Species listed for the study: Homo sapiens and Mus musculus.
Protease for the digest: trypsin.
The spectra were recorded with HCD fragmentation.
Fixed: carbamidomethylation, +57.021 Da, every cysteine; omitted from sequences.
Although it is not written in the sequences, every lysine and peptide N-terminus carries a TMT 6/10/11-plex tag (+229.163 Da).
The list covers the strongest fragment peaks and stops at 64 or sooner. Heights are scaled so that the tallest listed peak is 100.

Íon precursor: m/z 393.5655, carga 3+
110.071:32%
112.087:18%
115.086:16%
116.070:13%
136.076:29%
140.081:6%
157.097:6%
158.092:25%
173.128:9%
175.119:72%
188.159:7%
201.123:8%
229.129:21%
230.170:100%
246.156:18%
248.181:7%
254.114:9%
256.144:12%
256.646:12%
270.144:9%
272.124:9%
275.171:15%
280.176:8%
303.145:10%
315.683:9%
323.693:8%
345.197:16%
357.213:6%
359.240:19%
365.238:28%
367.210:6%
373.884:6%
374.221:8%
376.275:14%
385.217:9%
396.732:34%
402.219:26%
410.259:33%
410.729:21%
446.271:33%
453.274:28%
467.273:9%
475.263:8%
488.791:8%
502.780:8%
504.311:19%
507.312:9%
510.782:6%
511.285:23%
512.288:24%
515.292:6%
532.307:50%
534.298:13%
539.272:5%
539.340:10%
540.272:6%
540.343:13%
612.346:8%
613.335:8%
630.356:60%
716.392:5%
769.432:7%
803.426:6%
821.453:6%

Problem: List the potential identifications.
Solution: YRPSSLAR
ID confidence: confident, 99%
Not ruled out: none close

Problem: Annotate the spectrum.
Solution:
* 112.087 = imm. R-NH3
* 136.076 = imm. Y
* 158.092 = y1-NH3
* 173.128 = int(SL-CO)
* 175.119 = y1
* 201.123 = int(SL)
* 229.129 = y2-NH3
* 230.170 = cleaved tag
* 246.156 = y2
* 254.114 = int(PSS-H2O)
* 272.124 = int(PSS)
* 275.171 = b2^2+
* 315.683 = y6^2+
* 359.240 = y3
* 365.238 = a1
* 367.210 = b4^2+
* 385.217 = y7-NH3^2+
* 402.219 = b5-NH3^2+
* 410.729 = b5^2+
* 446.271 = y4
* 467.273 = b6^2+
* 515.292 = y5-H2O
* 532.307 = b2-NH3
* 612.346 = y6-H2O
* 613.335 = y6-NH3
* 630.356 = y6
* 716.392 = b4-NH3
* 769.432 = y7-NH3
* 803.426 = b5-NH3

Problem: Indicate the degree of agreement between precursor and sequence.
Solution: The m/z should be 393.5663 in theory, so the error is -2.0 ppm.

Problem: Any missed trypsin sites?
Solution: Zero.

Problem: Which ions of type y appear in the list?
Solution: y1, y2, y3, y4 and y6.

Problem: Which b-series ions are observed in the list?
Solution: b2, b4, b5 and b6.